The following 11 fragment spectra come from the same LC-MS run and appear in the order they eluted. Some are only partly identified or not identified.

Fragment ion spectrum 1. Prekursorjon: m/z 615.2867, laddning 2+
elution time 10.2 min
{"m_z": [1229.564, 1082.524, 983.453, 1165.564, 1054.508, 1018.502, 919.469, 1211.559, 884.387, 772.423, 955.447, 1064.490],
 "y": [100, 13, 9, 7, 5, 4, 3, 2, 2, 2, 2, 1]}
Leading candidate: M[Oxidation]YSKKDDVVE
Probability correct: 0.90
Fragment matches: p+ = 1229.56; b9+ = 1082.52; b8+ = 983.45; y8+ = 919.47; b7+ = 884.39; b9-H2O+ = 1064.49

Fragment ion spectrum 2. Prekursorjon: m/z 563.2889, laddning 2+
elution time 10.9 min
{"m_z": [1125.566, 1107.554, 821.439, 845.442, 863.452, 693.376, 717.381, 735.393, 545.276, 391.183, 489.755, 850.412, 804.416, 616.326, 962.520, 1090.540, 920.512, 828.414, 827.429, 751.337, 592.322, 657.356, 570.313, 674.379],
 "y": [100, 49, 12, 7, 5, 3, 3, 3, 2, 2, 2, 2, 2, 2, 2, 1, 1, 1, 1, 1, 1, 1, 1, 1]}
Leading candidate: [Acetyl]-YVQTSTKKE
Probability correct: 0.30
Other contenders: other (0.70)
Fragment matches: y7+ = 821.44; y6+ = 693.38; y7-NH3+ = 804.42; y8+ = 920.51; y5+ = 592.32

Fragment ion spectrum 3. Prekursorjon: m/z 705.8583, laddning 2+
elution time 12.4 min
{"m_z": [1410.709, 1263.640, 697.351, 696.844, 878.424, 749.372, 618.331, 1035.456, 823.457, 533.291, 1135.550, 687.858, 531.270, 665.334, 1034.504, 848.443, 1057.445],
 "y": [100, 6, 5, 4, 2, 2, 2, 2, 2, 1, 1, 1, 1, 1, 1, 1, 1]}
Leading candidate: FKTADVTDTKGVE
Probability correct: 0.99
Fragment matches: p+ = 1410.71; b12+ = 1263.64; p-NH3++ = 697.35; p-H2O++ = 696.84; b8+ = 878.42; y7+ = 749.37; y5+ = 533.29; y11+ = 1135.55; y10+ = 1034.50; y8+ = 848.44

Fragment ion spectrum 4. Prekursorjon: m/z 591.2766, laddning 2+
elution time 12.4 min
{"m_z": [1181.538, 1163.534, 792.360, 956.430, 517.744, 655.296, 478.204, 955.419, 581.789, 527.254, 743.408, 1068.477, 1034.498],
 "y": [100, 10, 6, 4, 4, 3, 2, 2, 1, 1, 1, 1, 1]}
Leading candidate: [Acetyl]-ALYHSKYEE
Probability correct: 0.35
Other contenders: other (0.65)
Fragment matches: y6+ = 792.36; b8++ = 517.74; y5+ = 655.30; y7++ = 478.20; y7+ = 955.42; b4+ = 527.25; b8+ = 1034.50

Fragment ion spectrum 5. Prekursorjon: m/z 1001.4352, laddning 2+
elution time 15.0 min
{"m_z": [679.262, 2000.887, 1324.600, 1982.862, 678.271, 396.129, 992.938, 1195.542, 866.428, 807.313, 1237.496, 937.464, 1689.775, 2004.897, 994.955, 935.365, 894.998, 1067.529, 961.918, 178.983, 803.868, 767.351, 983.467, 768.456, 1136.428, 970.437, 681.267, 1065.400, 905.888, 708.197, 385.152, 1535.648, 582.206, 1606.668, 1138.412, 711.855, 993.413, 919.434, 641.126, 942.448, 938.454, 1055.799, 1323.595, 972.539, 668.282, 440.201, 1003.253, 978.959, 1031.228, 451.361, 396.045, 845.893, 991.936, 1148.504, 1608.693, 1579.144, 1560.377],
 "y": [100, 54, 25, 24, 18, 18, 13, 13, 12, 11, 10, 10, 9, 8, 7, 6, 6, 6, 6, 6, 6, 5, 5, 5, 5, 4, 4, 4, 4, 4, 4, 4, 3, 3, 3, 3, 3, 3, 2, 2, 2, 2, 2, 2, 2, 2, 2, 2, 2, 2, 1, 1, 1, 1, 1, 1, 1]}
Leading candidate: PPTEDQVVAEEQPN[Deamidated]ATM[Oxidation]E
Probability correct: 0.80
Other contenders: PPTEDQVVAEEQ[Deamidated]PNATM[Oxidation]E (0.05); other (0.15)
Too few site-determining ions to place the modification firmly.
Fragment matches, assuming the first: y6+ = 679.26; p-NH3++ = 992.94; b11+ = 1195.54; b8+ = 866.43; y7+ = 807.31; b9+ = 937.46; b16-H2O+ = 1689.78; b7+ = 767.35; y10+ = 1136.43; y9+ = 1065.40; y5+ = 582.21; b9-H2O+ = 919.43; b12+ = 1323.60; b6+ = 668.28

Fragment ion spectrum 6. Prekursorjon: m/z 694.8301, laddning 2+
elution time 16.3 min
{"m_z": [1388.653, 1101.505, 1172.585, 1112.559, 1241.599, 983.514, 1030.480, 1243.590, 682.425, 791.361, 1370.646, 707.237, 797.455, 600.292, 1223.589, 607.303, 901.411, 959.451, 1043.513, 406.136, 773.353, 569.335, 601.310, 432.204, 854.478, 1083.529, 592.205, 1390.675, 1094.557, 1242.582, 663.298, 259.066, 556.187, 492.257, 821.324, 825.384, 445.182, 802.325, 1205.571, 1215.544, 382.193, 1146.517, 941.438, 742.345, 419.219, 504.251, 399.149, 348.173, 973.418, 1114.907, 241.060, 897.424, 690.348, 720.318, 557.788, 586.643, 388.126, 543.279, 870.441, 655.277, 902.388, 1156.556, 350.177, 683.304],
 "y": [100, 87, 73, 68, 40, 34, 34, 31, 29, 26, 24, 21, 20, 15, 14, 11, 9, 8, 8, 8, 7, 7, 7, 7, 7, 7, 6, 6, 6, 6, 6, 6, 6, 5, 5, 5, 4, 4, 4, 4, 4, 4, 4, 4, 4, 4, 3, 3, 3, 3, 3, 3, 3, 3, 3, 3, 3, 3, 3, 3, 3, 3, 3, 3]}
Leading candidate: [Acetyl]-LSARVLDGEEEE
Probability correct: 0.75
Other contenders: other (0.25)
Fragment matches: p+ = 1388.65; b10+ = 1112.56; b11+ = 1241.60; b9+ = 983.51; b6+ = 682.43; y6+ = 707.24; b7+ = 797.46; b11-H2O+ = 1223.59; b5+ = 569.34; b8+ = 854.48; y5+ = 592.21; b10-H2O+ = 1094.56; b9++ = 492.26; y7-H2O+ = 802.33; y11-H2O+ = 1215.54; y10+ = 1146.52; b8-NH3++ = 419.22

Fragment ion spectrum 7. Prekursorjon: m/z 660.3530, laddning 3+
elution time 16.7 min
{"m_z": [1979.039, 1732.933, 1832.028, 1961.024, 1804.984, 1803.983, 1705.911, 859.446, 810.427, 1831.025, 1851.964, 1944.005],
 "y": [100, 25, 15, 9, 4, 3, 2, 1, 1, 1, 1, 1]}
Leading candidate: KVEDFPKFLKSGDAGIVE
Probability correct: 0.35
Other contenders: other (0.65)
Fragment matches: p+ = 1979.04; b16+ = 1732.93; b17+ = 1832.03; b15++ = 810.43

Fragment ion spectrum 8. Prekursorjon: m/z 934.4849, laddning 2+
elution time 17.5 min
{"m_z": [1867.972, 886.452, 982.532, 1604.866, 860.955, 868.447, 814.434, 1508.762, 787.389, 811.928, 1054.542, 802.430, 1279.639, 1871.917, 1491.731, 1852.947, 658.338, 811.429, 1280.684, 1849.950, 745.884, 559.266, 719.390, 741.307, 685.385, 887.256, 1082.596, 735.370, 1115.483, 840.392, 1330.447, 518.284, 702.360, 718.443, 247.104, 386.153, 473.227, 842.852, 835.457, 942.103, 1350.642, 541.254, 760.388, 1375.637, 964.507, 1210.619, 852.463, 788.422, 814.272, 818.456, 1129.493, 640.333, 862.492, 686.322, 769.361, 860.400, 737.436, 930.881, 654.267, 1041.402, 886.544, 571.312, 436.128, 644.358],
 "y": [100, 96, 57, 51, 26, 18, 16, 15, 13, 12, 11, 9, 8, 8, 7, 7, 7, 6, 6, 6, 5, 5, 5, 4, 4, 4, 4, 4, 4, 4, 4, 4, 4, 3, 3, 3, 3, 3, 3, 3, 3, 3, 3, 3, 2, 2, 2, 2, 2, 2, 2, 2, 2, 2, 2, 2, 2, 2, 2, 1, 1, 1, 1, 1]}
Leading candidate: [Delta:H(2)C(2)]-TDKTSVEVPAPQAGTIVE
Probability correct: 0.80
Other contenders: other (0.20)
Fragment matches: p+ = 1867.97; b8+ = 886.45; y10+ = 982.53; b17++ = 860.96; b8-H2O+ = 868.45; y8+ = 814.43; b15+ = 1508.76; b7+ = 787.39; b16++ isotope = 811.93; b10+ = 1054.54; b16-H2O++ = 802.43; b12+ = 1279.64; b15-NH3+ = 1491.73; b6+ = 658.34; b16++ = 811.43; b15-H2O++ = 745.88; b5+ = 559.27; y5+ = 518.28; b5-H2O+ = 541.25; y10-H2O+ = 964.51; y12+ = 1210.62; b17-NH3++ = 852.46; b12++ = 640.33; b7-H2O+ = 769.36; y6-H2O+ = 571.31

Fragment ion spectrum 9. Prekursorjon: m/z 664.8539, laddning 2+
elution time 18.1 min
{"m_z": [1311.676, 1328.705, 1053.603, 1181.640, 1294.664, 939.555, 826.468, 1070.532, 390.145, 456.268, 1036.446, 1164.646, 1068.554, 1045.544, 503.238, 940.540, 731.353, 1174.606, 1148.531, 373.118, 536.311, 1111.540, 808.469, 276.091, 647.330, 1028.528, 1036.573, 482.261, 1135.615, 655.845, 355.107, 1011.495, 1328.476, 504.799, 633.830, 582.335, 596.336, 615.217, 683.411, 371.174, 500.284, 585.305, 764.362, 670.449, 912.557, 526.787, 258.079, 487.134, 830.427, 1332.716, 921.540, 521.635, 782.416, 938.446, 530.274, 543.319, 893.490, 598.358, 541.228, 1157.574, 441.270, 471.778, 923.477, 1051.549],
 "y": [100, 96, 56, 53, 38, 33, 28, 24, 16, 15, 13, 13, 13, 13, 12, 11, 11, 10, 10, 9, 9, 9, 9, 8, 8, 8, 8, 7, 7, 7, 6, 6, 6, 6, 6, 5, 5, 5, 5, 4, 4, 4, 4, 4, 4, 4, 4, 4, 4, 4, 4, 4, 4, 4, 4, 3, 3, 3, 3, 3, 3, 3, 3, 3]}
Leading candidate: [Acetyl]-LQSKVDLLNQE
Probability correct: 0.85
Other contenders: other (0.15)
Fragment matches: p+ = 1328.71; b9+ = 1053.60; b10+ = 1181.64; b8+ = 939.56; b7+ = 826.47; b10-NH3+ = 1164.65; y9+ = 1045.54; y4+ = 503.24; y6+ = 731.35; b7-H2O+ = 808.47; y9-NH3+ = 1028.53; b9-NH3+ = 1036.57; b4-NH3+ = 482.26; p-H2O++ = 655.85; b10-H2O++ = 582.34; y7+ = 830.43; b8-H2O+ = 921.54; b5+ = 598.36; internal VDLL = 441.27

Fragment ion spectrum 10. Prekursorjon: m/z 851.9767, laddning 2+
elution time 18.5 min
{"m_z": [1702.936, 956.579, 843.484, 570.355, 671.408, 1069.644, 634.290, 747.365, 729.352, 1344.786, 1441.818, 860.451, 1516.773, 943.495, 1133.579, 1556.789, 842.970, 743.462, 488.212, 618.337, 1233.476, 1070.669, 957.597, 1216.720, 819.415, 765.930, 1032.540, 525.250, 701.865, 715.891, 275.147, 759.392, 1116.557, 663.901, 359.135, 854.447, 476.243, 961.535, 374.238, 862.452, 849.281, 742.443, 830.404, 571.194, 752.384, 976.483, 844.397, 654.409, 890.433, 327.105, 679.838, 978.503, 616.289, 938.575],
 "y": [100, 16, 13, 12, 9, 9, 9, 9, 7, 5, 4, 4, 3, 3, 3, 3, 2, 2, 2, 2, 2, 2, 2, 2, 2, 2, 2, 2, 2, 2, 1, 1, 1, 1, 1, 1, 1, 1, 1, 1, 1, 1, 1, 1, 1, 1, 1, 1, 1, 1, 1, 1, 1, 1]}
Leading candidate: TAADQFIITATPVVQK
Probability correct: 0.99
Fragment matches: p+ = 1702.94; y9+ = 956.58; y8+ = 843.48; y5+ = 570.36; y6+ = 671.41; y10+ = 1069.64; b6+ = 634.29; b7+ = 747.37; b7-H2O+ = 729.35; y12+ = 1344.79; y13-H2O+ = 1441.82; b8+ = 860.45; b9-H2O+ = 943.50; b11+ = 1133.58; p-H2O++ = 842.97; y11+ = 1216.72; y14++ = 765.93; b10+ = 1032.54; b11-NH3+ = 1116.56; y12-H2O++ = 663.90; y3+ = 374.24; y7+ = 742.44; y9-H2O+ = 938.58

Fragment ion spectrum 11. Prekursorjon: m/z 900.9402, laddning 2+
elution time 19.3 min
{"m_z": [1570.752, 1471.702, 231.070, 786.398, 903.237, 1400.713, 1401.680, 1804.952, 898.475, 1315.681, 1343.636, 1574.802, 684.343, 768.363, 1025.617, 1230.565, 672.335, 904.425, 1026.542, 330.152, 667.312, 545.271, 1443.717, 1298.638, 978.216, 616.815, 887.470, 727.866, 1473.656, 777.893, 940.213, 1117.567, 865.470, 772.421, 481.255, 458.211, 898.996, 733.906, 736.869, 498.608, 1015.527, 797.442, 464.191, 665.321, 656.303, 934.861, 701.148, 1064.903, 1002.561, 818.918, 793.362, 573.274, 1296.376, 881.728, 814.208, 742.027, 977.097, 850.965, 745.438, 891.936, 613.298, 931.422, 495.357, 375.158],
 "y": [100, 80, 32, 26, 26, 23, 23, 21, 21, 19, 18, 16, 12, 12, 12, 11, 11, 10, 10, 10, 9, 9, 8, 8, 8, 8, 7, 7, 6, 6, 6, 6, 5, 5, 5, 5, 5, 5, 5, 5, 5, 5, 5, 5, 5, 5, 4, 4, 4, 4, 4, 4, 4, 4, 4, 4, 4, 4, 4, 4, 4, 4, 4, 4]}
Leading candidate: NLVDNGATLQM[Oxidation]GIGAVPD
Probability correct: 0.25
Other contenders: other (0.75)
Fragment matches: b15+ = 1471.70; b14+ = 1400.71; b9+ = 898.48; a13+ = 1315.68; b13+ = 1343.64; b7+ = 684.34; b8-NH3+ = 768.36; b12+ = 1230.57; b10+ = 1026.54; b7-NH3+ = 667.31; y11+ = 1117.57; p-H2O++ = 891.94; b6+ = 613.30

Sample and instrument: The sample originates from Caenorhabditis elegans. enzyme=Glu-C.